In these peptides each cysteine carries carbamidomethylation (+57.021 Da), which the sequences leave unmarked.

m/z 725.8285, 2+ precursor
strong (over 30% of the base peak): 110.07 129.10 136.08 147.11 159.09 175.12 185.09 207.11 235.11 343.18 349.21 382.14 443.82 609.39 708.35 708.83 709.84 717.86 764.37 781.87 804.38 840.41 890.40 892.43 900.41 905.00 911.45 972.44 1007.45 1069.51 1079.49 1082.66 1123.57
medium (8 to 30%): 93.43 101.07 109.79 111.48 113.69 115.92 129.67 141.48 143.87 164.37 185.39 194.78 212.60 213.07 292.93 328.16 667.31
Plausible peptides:
- SFM[+15.9949]SAASFQETTK | very strong, 99%
PTMs: oxidation on M3 | Elemental formula: C62H95N15O23S | Precursor error: -1.5 ppm | Share of listed intensity explained: 26% | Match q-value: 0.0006 | Protein match: DNA-directed RNA polymerase subunit beta' (rpoC, A0A2G9IHY2) | Residues: 1374-1386 | Protein's organism: Prevotella intermedia | Order not fixed by the main ion series: S1-F2, S4-A5, S7-E10
Fragment assignments: 101.07 immonium Q, 129.10 y1-H2O, 147.11 y1, 207.11 a2, 235.11 b2, 349.21 y3, 382.14 b3, 840.41 y7, 911.45 y8, 1069.51 y10

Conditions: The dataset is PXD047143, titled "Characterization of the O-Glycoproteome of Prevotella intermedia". Sampled organism(s): Prevotella intermedia ATCC 25611 = DSM 20706. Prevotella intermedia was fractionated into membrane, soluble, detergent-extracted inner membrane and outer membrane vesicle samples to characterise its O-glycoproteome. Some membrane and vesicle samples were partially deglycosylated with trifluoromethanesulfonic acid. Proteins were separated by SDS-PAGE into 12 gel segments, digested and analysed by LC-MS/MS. The protease here was trypsin. Recorded on Orbitrap Fusion Lumos.